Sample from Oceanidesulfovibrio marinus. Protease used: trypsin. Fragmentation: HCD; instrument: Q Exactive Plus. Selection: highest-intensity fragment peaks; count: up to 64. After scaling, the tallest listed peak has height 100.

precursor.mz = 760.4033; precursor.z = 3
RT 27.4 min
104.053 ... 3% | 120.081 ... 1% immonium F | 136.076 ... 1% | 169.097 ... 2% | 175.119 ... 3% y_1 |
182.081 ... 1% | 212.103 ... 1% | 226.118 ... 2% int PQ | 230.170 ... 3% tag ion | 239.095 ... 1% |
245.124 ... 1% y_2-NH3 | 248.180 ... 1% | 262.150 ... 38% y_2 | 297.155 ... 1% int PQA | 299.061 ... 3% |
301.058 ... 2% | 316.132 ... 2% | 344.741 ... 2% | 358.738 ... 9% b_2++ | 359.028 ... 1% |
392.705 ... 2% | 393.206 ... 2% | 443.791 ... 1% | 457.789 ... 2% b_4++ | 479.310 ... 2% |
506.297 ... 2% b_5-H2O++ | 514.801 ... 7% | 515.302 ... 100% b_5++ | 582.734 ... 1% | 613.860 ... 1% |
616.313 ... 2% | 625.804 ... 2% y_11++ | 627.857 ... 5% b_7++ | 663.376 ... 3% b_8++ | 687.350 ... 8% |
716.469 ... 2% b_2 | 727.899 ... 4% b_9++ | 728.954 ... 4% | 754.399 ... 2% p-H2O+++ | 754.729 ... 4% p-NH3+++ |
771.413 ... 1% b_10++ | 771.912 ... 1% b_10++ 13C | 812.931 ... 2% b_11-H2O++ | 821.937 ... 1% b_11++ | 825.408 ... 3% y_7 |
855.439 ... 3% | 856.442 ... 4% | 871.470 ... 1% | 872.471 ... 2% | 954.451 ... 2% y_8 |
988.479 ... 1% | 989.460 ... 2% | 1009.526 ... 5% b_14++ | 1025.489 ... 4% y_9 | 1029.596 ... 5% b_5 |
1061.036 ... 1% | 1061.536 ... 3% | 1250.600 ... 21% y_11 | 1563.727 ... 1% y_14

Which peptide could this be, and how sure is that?
(tmt)-K(tmt)EPTDPQAESTFLDSR (99%)

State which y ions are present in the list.
y1, y2, y7, y8, y9, y11 and y14.

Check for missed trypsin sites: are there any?
Cleavage was missed after K1, for a total of 1.